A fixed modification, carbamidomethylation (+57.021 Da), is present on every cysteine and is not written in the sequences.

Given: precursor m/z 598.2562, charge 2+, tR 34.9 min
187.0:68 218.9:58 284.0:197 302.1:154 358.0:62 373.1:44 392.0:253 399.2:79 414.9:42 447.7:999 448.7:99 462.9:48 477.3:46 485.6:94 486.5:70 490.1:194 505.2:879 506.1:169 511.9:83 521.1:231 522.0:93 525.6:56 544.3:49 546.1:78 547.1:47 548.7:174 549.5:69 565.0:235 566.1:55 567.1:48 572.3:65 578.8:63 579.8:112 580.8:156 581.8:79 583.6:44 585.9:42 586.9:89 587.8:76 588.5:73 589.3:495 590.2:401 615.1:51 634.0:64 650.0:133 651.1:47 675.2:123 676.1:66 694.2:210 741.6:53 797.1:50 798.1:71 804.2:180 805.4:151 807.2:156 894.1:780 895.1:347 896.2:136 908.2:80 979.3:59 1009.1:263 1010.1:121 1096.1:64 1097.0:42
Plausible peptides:
  VSDPFEEGCR (confident, 99%)
Modified residues: only the fixed ones | Formula: C49H74N14O19S | Precursor mass error: +0.3 ppm | Explained intensity: 59% | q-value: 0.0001 | Measured neutral mass: 1194.498 Da | Residues whose order the peaks leave open: G8-R10
Identified fragments: 187.0 [b2] | 284.0 [b3-H2O] | 302.1 [b3] | 392.0 [y3] | 447.7 [y7++] | 505.2 [y8++] | 521.1 [y4] | 522.0 [y4 isotope] | 546.1 [b5] | 548.7 [y9++] | 589.3 [precursor-H2O++] | 650.0 [y5] | 651.1 [y5 isotope] | 675.2 [b6] | 676.1 [b6 isotope] | 797.1 [y6] | 804.2 [b7] | 894.1 [y7] | 895.1 [y7 isotope] | 1009.1 [y8] | 1010.1 [y8 isotope]

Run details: Digested with trypsin. Fragmentation used: CID. Low-resolution MS/MS; allow 0.5 m/z on fragment masses.